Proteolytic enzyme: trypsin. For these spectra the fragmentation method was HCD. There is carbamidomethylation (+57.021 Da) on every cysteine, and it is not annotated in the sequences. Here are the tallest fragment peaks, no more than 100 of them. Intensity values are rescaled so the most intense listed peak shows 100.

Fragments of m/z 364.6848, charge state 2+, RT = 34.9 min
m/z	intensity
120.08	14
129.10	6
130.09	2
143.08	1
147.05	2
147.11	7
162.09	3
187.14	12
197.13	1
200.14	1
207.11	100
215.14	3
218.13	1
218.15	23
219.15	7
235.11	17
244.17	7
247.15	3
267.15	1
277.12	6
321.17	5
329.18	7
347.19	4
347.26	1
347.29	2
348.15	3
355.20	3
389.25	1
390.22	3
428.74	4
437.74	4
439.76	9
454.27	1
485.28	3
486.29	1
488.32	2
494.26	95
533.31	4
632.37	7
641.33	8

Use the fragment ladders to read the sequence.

Converting the precursor at m/z 364.6848 (2+) to neutral mass gives 727.355 Da.

y-ion series, C-terminus onward, starting at 19.018 (water plus a proton):
y1 147.11: +128.09 = K
y2 218.15: +71.04 = A
y3 347.19: +129.04 = E
y4 494.26: +147.07 = F
y5 641.33: +147.07 = F
Whole peptide (MH+) minus the last y ion: 87.03 = S

The spectrum is assigned to SFFEAK, calculated mass 727.354 Da.

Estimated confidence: firm, 99%
Marked peaks:
147.11: y1
218.15: y2
347.19: y3
494.26: y4
641.33: y5
321.17: y5++
235.11: b2
129.10: y1-H2O
130.09: y1-NH3
200.14: y2-H2O
329.18: y3-H2O
207.11: a2
277.12: int(FE)
348.15: int(FEA)
120.08: imm F